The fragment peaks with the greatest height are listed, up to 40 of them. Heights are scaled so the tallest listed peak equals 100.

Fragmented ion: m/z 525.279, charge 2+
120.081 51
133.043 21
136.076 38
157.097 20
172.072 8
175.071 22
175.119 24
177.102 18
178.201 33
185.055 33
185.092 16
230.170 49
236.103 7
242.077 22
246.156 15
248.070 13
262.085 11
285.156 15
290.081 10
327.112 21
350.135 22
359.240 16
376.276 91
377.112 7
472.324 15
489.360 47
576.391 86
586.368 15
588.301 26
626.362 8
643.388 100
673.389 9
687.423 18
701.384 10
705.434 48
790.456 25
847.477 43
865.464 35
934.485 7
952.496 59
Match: C[Carbamidomethyl]ESPLSK[TMT6plex]
Posterior probability: 80%
Annotated peaks: a1 at 133.043; whole tag at 230.170; a2 at 262.085; b2 at 290.081; y1 at 376.276; b3 at 377.112; y3 at 576.391

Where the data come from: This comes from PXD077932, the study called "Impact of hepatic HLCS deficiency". Sampled organism(s): Mus musculus. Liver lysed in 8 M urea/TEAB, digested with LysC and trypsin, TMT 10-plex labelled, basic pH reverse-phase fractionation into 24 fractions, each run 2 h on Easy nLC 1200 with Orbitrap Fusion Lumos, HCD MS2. Experimental condition: run type: fraction series; material: liver; genotype: Hlcs floxed; time: 24 h fasted; tmt mix: eGFP-injected control and iCre-injected Hlcs liver knockout; fraction: 11. The digestion used trypsin. Peptides were fragmented with HCD and the spectra were recorded on Orbitrap Fusion Lumos.